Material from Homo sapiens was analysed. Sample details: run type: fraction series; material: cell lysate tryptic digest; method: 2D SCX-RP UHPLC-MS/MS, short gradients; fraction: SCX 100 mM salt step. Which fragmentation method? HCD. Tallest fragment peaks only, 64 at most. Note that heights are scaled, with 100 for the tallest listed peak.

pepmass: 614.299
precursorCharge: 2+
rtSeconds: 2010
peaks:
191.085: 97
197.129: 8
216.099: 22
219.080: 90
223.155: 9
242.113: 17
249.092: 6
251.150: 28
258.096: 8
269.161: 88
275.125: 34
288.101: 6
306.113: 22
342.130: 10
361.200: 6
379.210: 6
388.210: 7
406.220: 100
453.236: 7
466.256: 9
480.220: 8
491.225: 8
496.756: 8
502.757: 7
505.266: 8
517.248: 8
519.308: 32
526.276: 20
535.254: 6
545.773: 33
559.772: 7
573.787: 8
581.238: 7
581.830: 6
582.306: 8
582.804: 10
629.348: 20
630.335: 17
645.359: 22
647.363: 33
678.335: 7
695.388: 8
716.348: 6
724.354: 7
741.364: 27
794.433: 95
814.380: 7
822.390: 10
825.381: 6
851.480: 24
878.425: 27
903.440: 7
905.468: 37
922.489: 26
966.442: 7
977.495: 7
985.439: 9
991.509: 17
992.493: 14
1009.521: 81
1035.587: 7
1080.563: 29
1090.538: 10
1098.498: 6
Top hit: M(ox)ASQFQIHHL, 0.99
Modifications: oxidation on M1; Cleavages seen: 8 of 9; Protein match: Nucleoporin Nup37 (NUP37, Q8NFH4); Residues: 276-285; Observed mass: 1226.583 Da; Residues the ladder does not order: H9-L10
Fragment assignments:
191.085,a2
216.099,int. SQ
219.080,b2
242.113,b3-64
251.150,y2-18
269.161,y2
275.125,int. HH
288.101,b3-18
306.113,b3
379.210,int. QIH
388.210,y3-18
406.220,y3
453.236,y7-17^2
480.220,b8^2
491.225,int. SQFQ
496.756,y8-17^2
505.266,y8^2
519.308,y4
526.276,int. FQIH
581.238,b5
582.306,prec-64^2
582.804,prec-64^2+i
630.335,y5-17
647.363,y5
794.433,y6
822.390,b7
905.468,y7-17
922.489,y7
991.509,y8-18
992.493,y8-17
1009.521,y8
1080.563,y9